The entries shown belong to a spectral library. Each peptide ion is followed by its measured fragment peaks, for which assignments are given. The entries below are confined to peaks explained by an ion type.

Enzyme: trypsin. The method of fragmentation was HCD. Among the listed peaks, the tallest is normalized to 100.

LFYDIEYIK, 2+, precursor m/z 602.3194
129.102	36 "y1-H2O"
130.086	21 "y1-NH3"
136.076	39 "Y immonium"
147.113	51 "y1"
233.165	100 "a2"
242.188	5 "y2-H2O"
260.197	48 "y2"
261.159	27 "b2"
358.162	12 "internal-DIE"
423.262	18 "y3"
426.169	5 "internal-FYD"
472.242	23 "y7(2+)"
521.225	23 "internal-YDIE"
552.306	11 "y4"
665.386	20 "y5"
780.414	25 "y6"
943.478	65 "y7"
1090.557	14 "y8"
1091.555	14 "y8+i"
Assignment confidence: 0.99

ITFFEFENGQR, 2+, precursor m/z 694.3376
175.119	29 "y1"
187.145	52 "a2"
197.129	37 "b2-H2O"
215.140	41 "b2"
221.129	31 "internal-TF-CO"
249.125	22 "internal-TF"
267.151	38 "internal-FF-CO"
277.121	18 "internal-FE"
295.146	13 "internal-FF"
344.196	31 "b3-H2O"
424.191	9 "internal-FFE"
474.244	28 "y4"
603.282	26 "y5"
750.357	80 "y6"
861.391	12 "y7-H2O"
879.398	87 "y7"
1026.460	100 "y8"
1173.542	88 "y9"
1274.591	30 "y10"
Assignment confidence: 0.99

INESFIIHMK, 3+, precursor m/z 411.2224
129.102	100 "y1-H2O"
130.087	53 "y1-NH3"
147.113	98 "y1"
200.140	37 "a2"
228.136	19 "b2"
278.154	26 "y2"
415.215	62 "y3"
528.296	58 "y4"
641.378	24 "y5"
788.449	22 "y6"
875.480	39 "y7"
Assignment confidence: 0.99

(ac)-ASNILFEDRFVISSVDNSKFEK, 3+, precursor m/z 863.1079
184.072	12 "internal-SN-H2O"
201.087	15 "b2"
202.083	63 "internal-SN"
297.120	62 "b3-H2O"
315.130	100 "b3"
400.222	16 "a4"
423.225	18 "y3"
428.214	49 "b4"
541.296	21 "b5"
752.403	19 "y6"
867.420	25 "y7"
950.486	24 "y16(2+)"
966.498	20 "y8"
1015.493	21 "y17-NH3(2+)"
1024.015	65 "y17(2+)"
1053.540	19 "y9"
1080.559	70 "y18(2+)"
1140.568	35 "y10"
1141.562	43 "y10+i"
1235.622	30 "b10"
1237.611	21 "y21(2+)"
1253.631	26 "y11"
1334.665	31 "b11"
Assignment confidence: 0.99

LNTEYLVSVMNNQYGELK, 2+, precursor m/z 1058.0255
216.099	19 "internal-NT"
228.134	21 "b2"
231.098	14 "internal-TE"
260.197	13 "y2"
277.156	7 "internal-YL"
311.173	18 "b3-H2O"
329.184	12 "b3"
345.143	12 "internal-NTE"
394.162	24 "internal-TEY"
440.217	19 "b4-H2O"
446.261	19 "y4"
458.225	13 "b4"
488.194	7 "internal-MNNQ"
508.203	16 "internal-NTEY"
603.282	11 "b5-H2O"
604.268	14 "b5-NH3"
609.322	20 "y5"
621.292	19 "b5"
716.368	23 "b6-H2O"
717.358	17 "b6-NH3"
720.352	10 "y6-NH3"
734.378	11 "b6"
737.391	12 "y6"
851.429	19 "y7"
965.462	19 "y8"
1096.520	45 "y9"
1195.580	22 "y10"
1265.578	11 "y11-NH3"
1282.615	100 "y11"
1381.686	54 "y12"
1494.765	19 "y13"
1495.779	21 "y13+i"
1657.838	12 "y14"
Assignment confidence: 0.99